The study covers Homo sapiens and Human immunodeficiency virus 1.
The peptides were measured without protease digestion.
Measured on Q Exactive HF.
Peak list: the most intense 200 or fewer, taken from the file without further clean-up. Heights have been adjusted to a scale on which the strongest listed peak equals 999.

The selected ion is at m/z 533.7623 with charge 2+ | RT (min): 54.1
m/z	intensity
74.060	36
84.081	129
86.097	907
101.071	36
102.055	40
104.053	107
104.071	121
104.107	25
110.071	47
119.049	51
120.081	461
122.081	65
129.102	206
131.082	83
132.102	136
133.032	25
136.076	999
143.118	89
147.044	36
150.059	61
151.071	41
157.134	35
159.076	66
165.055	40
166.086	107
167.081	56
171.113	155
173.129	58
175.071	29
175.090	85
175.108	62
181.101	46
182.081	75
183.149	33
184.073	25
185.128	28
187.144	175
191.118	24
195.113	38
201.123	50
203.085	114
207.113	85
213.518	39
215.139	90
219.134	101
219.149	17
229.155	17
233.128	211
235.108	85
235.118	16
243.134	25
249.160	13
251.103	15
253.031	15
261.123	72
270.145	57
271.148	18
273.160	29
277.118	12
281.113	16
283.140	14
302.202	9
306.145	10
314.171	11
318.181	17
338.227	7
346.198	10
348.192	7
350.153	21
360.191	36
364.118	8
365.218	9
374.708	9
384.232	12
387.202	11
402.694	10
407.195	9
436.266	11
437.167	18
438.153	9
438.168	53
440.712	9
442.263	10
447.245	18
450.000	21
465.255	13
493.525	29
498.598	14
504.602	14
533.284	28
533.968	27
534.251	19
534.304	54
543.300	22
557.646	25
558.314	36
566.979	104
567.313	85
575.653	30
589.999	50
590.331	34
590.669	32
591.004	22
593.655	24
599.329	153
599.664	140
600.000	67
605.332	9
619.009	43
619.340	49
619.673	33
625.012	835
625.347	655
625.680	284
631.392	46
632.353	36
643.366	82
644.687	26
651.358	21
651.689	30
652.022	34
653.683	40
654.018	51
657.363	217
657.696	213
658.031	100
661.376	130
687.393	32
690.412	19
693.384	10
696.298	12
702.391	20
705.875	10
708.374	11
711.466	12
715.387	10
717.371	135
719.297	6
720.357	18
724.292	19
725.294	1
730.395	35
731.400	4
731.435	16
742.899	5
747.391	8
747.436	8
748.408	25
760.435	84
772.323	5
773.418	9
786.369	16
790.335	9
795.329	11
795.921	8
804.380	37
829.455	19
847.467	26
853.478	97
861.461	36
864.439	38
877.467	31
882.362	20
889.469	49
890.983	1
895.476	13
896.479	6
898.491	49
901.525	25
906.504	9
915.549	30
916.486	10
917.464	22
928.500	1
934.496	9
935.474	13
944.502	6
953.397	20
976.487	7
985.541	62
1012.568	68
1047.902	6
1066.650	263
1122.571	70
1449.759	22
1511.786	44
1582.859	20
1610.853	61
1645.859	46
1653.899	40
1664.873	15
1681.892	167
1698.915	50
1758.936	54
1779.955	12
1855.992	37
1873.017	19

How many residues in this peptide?
It contains 9 residues.

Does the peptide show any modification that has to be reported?
No, none.

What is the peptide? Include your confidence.
MAFPRNSIM [85%]; or something unlisted [15%]

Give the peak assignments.
150.059 [y(1)], 717.371 [y(6)], 864.439 [y(7)], 935.474 [y(8)], 203.085 [b(2)], 350.153 [b(3)], 804.380 [b(7)], 402.694 [b(7) 2+], 917.464 [b(8)], 786.369 [b(7)-H2O], 175.090 [a(2)], 889.469 [a(8)], 86.097 [imm(L/I)], 104.053 [imm(M)], 120.081 [imm(F)]
Probably co-isolated: FTRLIESSL, 2+, precursor 533.30. Ions: 132.102 [y(1)], 219.134 [y(2)], 631.392 [b(5)], 661.376 [y(6)], 760.435 [b(6)], 847.467 [b(7)], 934.496 [b(8)]